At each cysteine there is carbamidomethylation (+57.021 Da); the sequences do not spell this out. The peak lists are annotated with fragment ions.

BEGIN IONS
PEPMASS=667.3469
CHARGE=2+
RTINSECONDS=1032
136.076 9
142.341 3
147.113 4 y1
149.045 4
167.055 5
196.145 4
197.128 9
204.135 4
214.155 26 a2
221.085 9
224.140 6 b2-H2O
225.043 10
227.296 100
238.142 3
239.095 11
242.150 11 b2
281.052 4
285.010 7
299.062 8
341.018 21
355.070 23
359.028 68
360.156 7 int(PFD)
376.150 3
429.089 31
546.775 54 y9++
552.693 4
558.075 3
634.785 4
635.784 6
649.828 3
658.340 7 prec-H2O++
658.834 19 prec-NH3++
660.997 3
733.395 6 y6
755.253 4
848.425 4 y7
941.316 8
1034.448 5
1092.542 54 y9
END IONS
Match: QIPFDTTNNRK, 90%
Mods: none | Chemical formula: C57H92N18O19 | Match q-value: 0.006 | Organism: Homo sapiens | Measured neutral mass: 1332.679 Da | Order not fixed by the main ion series: Q1-I2, P3-F4, T6-R10

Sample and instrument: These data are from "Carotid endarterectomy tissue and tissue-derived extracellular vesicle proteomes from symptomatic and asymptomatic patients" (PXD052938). Taxon: Homo sapiens. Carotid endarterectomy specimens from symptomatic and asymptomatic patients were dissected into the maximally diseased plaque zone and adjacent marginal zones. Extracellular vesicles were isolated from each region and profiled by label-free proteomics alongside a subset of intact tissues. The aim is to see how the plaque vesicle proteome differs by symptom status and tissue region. Tissue was pulverised and extracted in RIPA buffer. EVs were isolated by collagenase digestion, size exclusion chromatography and density gradient ultracentrifugation. Digestion used the PreOmics iST kit (Lys-C/trypsin). Label-free LC-MS/MS was run on an Orbitrap Exploris 480. Protein digestion was performed with trypsin. Acquired on Orbitrap Exploris 480 with HCD.